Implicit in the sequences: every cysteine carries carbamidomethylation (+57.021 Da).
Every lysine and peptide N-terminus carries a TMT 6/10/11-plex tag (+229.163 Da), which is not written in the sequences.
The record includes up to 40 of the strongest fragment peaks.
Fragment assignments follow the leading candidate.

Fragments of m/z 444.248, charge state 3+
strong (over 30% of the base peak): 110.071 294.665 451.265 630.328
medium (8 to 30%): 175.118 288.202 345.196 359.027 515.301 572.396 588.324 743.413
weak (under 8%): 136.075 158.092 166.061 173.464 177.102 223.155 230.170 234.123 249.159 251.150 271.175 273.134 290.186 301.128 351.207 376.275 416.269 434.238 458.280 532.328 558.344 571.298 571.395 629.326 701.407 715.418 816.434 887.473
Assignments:
m/z 175.118: y1
m/z 288.202: y2
m/z 451.265: y3
m/z 588.324: y4
m/z 294.665: y4++
m/z 701.407: y5
m/z 351.207: y5++
m/z 816.434: y6
m/z 887.473: y7
m/z 345.196: b1
m/z 515.301: b3
m/z 630.328: b4
m/z 743.413: b5
m/z 158.092: y1-NH3
m/z 271.175: y2-NH3
m/z 434.238: y3-NH3
m/z 571.298: y4-NH3
m/z 416.269: a2
m/z 715.418: a5
m/z 223.155: internal LH-CO
m/z 251.150: internal LH
m/z 273.134: internal HY-CO
m/z 301.128: internal HY
m/z 110.071: immonium H
m/z 136.075: immonium Y
m/z 230.170: cleaved tag
Rank 1: DVADLHYLR
Reliability: near certain
Cleavages seen: 8 of 8
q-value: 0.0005
Source protein: Histone acetyltransferase type B catalytic subunit (CTHT_0069790, G0SHF0)
Protein positions: 298-306
Stretches of unproven order: none

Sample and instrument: The sample was obtained from Thermochaetoides thermophila. Proteins were subjected to digestion with trypsin. Setup: Q Exactive Plus, HCD.